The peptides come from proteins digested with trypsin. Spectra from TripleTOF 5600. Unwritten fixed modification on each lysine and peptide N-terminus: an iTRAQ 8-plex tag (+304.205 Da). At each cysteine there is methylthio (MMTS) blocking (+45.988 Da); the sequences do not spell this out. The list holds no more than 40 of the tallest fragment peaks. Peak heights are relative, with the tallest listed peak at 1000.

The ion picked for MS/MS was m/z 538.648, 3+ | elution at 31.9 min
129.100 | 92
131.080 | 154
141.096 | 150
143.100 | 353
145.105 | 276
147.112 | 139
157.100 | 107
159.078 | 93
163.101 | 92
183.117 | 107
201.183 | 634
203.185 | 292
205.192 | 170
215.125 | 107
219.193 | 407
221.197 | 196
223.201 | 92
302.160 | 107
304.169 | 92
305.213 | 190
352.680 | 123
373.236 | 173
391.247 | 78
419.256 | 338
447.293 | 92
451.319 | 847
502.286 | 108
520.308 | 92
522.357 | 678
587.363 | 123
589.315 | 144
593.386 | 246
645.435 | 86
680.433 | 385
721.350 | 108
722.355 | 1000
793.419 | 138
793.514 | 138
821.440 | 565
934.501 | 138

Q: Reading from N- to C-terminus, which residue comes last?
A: Lysine (K).

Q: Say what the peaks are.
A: 722.355 is b(4), 451.319 is y(1), 522.357 is y(2), 821.440 is b(5), 680.433 is y(4), 419.256 is b(1), 593.386 is y(3), 305.213 is tag ion, 131.080 is int SA-CO, 589.315 is b(3)-H2O, 793.514 is y(5), 934.501 is b(6), 502.286 is b(2)-H2O, 159.078 is int SA, 520.308 is b(2)

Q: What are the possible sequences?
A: NTSDVISAAK (almost certain)

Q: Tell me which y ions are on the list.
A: y1, y2, y3, y4 and y5.

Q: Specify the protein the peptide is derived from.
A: Catenin alpha-1 (CTNNA1, P35221), residues 738 to 747.

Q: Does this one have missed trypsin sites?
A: There are none.